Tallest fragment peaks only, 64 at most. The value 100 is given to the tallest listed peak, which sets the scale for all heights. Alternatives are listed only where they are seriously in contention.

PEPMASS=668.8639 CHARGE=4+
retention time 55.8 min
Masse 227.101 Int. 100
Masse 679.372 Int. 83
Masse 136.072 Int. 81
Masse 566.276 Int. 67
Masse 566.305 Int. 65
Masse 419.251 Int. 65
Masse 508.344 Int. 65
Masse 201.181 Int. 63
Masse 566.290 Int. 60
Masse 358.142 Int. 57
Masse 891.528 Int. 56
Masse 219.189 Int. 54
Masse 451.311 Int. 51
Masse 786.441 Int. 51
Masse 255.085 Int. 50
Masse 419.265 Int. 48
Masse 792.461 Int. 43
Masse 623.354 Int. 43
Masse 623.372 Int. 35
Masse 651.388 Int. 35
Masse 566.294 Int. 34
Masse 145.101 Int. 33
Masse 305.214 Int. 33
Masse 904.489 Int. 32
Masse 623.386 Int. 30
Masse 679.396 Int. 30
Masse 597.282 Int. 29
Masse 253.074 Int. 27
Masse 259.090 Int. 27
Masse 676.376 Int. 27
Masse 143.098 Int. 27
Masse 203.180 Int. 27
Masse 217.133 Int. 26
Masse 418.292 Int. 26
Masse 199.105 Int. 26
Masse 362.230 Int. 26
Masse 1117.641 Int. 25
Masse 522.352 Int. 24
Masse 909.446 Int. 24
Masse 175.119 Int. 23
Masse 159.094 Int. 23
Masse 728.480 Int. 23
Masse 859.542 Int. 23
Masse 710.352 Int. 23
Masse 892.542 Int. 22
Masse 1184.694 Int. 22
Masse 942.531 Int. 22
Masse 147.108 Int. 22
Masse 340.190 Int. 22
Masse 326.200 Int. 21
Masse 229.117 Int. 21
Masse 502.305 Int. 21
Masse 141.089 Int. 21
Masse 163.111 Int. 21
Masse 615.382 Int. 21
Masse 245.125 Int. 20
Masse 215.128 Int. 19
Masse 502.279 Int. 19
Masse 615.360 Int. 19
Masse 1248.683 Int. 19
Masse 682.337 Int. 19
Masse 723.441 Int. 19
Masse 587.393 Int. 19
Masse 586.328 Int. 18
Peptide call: (+304.21)-NM(+15.99)IIVPEMIGSIIGVYNGK(+304.21) [0.99]
PTMs: an iTRAQ 8-plex tag on the N-terminus, oxidation on M2 and an iTRAQ 8-plex tag on K19 | Monoisotopic mass: 2671.4902 Da | Precursor mass error: -23.8 ppm | Cleavages seen: 9 of 18 | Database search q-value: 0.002 | Residues the ladder does not order: P6-E7, I9-N17
Identified fragments: 305.214 -> intact tag; 358.142 -> int PEM; 419.251 -> b1; 451.311 -> y1; 508.344 -> y2; 566.290 -> b2; 651.388 -> a3; 679.372 -> b3; 792.461 -> b4; 891.528 -> b5; 1117.641 -> b7; 1248.683 -> b8

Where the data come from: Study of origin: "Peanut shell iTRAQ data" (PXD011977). The sample was obtained from Arachis hypogaea. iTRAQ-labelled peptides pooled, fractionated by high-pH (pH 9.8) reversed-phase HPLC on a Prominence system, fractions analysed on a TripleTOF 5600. Recorded for this sample: run type: fraction series; material: shell; extract: high-pH reversed-phase peptide fraction; itraq channels: mixed treatment conditions. The protease here was trypsin. For these measurements the instrument was TripleTOF 5600.